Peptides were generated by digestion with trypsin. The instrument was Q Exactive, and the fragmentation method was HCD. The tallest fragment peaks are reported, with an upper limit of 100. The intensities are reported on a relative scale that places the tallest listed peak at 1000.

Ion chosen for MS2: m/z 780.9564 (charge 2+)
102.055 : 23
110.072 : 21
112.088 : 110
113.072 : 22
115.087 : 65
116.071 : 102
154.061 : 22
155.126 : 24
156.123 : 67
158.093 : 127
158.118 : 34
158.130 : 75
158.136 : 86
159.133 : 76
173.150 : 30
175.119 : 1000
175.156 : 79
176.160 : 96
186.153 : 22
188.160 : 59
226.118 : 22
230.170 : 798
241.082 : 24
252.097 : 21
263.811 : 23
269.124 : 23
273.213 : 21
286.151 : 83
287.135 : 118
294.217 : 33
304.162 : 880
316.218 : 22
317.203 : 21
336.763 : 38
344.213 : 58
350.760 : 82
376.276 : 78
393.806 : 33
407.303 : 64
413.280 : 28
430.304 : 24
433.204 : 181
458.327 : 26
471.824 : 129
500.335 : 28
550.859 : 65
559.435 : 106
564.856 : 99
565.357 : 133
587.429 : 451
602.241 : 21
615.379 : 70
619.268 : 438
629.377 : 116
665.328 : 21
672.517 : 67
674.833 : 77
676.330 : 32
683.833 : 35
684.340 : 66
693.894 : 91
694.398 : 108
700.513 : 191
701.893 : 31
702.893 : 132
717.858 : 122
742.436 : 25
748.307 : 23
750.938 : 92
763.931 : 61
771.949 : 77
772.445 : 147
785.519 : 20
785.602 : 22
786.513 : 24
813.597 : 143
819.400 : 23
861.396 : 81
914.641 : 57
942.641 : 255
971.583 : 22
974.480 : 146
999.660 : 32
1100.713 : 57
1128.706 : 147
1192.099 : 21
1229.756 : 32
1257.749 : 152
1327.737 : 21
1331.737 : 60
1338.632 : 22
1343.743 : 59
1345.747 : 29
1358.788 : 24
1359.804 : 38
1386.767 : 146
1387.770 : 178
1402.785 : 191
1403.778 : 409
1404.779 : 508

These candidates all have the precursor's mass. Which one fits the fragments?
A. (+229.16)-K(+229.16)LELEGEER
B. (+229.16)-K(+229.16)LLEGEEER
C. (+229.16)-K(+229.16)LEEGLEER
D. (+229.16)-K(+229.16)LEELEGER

B, i.e. (+229.16)-K(+229.16)LLEGEEER. How many b and y ions does each candidate match? 16 for A, 19 for B, 13 for C and 10 for D.

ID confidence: high
Fragment ions: 175.119 -> y1 | 304.162 -> y2 | 433.204 -> y3 | 619.268 -> y5 | 748.307 -> y6 | 861.396 -> y7 | 974.480 -> y8 | 587.429 -> b1 | 700.513 -> b2 | 813.597 -> b3 | 942.641 -> b4 | 471.824 -> b4^2 | 999.660 -> b5 | 500.335 -> b5^2 | 1128.706 -> b6 | 564.856 -> b6^2 | 1257.749 -> b7 | 629.377 -> b7^2 | 693.894 -> b8^2 | 158.093 -> y1-NH3 | 286.151 -> y2-H2O | 287.135 -> y2-NH3 | 602.241 -> y5-NH3 | 559.435 -> a1 | 672.517 -> a2 | 785.602 -> a3 | 914.641 -> a4 | 1100.713 -> a6 | 1229.756 -> a7 | 771.949 -> parent-H2O^2 | 772.445 -> parent-NH3^2 | 102.055 -> imm(E) | 112.088 -> imm(R-NH3) | 230.170 -> whole tag | 565.357 -> b6^2 iso1 | 694.398 -> b8^2 iso1